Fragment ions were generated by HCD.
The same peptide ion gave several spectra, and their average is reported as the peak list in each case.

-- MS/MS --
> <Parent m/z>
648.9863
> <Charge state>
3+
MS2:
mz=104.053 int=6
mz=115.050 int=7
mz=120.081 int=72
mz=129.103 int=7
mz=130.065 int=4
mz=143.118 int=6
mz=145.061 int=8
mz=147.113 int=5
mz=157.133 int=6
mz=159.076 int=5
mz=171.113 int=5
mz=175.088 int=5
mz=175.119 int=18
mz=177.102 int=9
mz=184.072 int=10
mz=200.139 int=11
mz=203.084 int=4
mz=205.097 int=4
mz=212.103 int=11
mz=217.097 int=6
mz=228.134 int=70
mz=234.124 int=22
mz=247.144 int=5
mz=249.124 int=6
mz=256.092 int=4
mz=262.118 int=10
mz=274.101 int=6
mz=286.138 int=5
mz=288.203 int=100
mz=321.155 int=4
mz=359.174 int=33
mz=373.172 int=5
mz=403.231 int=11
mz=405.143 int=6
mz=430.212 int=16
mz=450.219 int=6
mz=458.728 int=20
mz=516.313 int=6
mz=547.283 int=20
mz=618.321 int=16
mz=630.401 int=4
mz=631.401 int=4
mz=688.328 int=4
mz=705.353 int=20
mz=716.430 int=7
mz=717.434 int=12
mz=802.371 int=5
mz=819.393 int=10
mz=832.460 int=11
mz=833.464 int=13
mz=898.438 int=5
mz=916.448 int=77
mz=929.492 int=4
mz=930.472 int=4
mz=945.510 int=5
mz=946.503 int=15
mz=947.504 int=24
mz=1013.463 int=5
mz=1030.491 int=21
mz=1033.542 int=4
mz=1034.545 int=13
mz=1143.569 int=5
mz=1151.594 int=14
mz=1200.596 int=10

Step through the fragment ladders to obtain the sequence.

A precursor at m/z 648.9863 with charge 3+ means a neutral mass of 1943.937 Da.

Starting from water plus a proton (19.018), the y series reads from the C-terminus:
y1 175.119: +156.101 = R
y2 288.203: +113.084 = L/I
y3 403.231: +115.028 = D
y5 547.283: +144.052 = perhaps G + S (order unknown)
y6 618.321: +71.038 = A
y7 705.353: +87.032 = S
y8 819.393: +114.040 = N
y9 916.448: +97.055 = P
y10 1030.491: +114.043 = N
y11 1143.569: +113.078 = L/I
y12 1200.596: +57.027 = G
Delta mass, final y ion to intact peptide (MH+): 744.35 = a gap, not read here

Here is the b series, read from the N-terminus and starting from a proton (1.007):
b? 115.050: +114.043 = a gap consistent with N, or G + G
b? 228.134: +113.084 = L/I
b? 359.174: +131.040 = M
b? 430.212: +71.038 = A
b? 802.371: +372.159 = a gap consistent with W + W

Across the two ladders, b 430.212 to the complement of y 1200.596: 315.14 = a gap, not read here

These singly charged ions give only part of the sequence: [gap 114.043]LMA[gap 315.14]GLNPNSA[gap 144.052]DLR. Read L as L or I.

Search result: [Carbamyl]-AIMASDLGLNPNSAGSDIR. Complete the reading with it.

The gap of 114.043 is [Carbamyl]-A, calculated 114.043.
The gap of 315.14 is SDL, calculated 315.143.
The gap of 144.052 is GS, calculated 144.053.
The peptide's calculated mass is 1943.937 Da.

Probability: 99%
Peak annotations: 175.119 -> y1, 288.203 -> y2, 403.231 -> y3, 547.283 -> y5, 618.321 -> y6, 705.353 -> y7, 819.393 -> y8, 916.448 -> y9, 458.728 -> y9++, 1030.491 -> y10, 1143.569 -> y11, 1200.596 -> y12, 115.050 -> b1, 228.134 -> b2, 359.174 -> b3, 430.212 -> b4, 802.371 -> b8, 688.328 -> y7-NH3, 898.438 -> y9-H2O, 450.219 -> y9-NH3++, 1013.463 -> y10-NH3, 200.139 -> a2, 143.118 -> internal-LG-CO, 145.061 -> internal-GS, 159.076 -> internal-AS, 171.113 -> internal-LG, 175.088 -> internal-MA-CO, 203.084 -> internal-MA, 212.103 -> internal-NP, 256.092 -> internal-ASD-H2O, 274.101 -> internal-ASD, 286.138 -> internal-DLG, 373.172 -> internal-SDLG, 405.143 -> internal-MASD, 104.053 -> imm. M